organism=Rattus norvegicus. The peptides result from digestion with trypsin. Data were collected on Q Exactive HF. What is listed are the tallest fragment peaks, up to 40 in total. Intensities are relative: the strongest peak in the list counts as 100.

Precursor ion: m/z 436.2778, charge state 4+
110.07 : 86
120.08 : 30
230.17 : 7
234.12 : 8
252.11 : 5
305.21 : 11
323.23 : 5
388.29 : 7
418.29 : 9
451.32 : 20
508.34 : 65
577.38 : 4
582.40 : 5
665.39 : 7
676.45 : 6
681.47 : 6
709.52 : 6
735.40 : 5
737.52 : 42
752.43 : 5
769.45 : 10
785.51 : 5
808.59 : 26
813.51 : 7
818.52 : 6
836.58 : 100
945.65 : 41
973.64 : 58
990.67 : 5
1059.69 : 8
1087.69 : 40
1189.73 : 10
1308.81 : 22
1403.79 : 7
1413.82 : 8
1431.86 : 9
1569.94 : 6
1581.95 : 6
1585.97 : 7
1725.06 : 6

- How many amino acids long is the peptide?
  7 residues.

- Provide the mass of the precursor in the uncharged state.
  1741.082 Da, from (m/z − 1.00728) × 4.

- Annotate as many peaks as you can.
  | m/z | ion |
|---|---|
| 451.32 | y1 |
| 508.34 | y2 |
| 769.45 | y4 |
| 737.52 | b1 |
| 836.58 | b2 |
| 973.64 | b3 |
| 1087.69 | b4 |
| 752.43 | y4-NH3 |
| 709.52 | a1 |
| 808.59 | a2 |
| 945.65 | a3 |
| 1059.69 | a4 |
| 252.11 | internal-HN |
| 110.07 | imm(H) |
| 120.08 | imm(F) |
| 305.21 | whole tag |

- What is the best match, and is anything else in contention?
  {"[+304.2071]-K[+304.2071]VHNFGK[+304.2071]": 0.99}